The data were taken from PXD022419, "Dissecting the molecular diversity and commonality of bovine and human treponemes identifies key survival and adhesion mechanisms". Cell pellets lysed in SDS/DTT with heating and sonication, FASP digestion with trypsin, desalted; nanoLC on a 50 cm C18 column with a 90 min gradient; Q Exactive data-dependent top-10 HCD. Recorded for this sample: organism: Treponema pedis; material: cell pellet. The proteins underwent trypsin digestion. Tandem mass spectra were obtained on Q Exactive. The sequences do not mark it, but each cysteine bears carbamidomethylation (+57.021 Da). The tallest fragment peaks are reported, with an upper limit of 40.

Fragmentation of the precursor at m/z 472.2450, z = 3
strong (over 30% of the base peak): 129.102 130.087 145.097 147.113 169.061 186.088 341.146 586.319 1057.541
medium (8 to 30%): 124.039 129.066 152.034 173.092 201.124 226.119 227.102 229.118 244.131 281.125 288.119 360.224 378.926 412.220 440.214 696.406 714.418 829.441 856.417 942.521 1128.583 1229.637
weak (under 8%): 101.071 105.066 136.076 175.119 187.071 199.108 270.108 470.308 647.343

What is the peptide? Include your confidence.
GQTADLDKPENVK [99%]

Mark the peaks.
101.07 (immonium Q) | 129.10 (y1-H2O) | 130.09 (y1-NH3) | 145.10 (internal-TA-CO) | 147.11 (y1) | 169.06 (b2-NH3) | 173.09 (internal-TA) | 186.09 (b2) | 187.07 (internal-AD) | 199.11 (internal-PE-CO) | 201.12 (internal-DL-CO) | 227.10 (internal-PE) | 229.12 (internal-DL) | 244.13 (internal-DK) | 270.11 (b3-NH3) | 288.12 (internal-TAD) | 341.15 (b4-NH3) | 360.22 (y3) | 440.21 (internal-PENV) | 586.32 (y5) | 696.41 (y6-H2O) | 714.42 (y6) | 829.44 (y7) | 942.52 (y8) | 1057.54 (y9) | 1128.58 (y10) | 1229.64 (y11)

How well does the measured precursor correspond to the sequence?
The m/z should be 472.2439 in theory, so the error is +2.3 ppm.

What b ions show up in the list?
b2.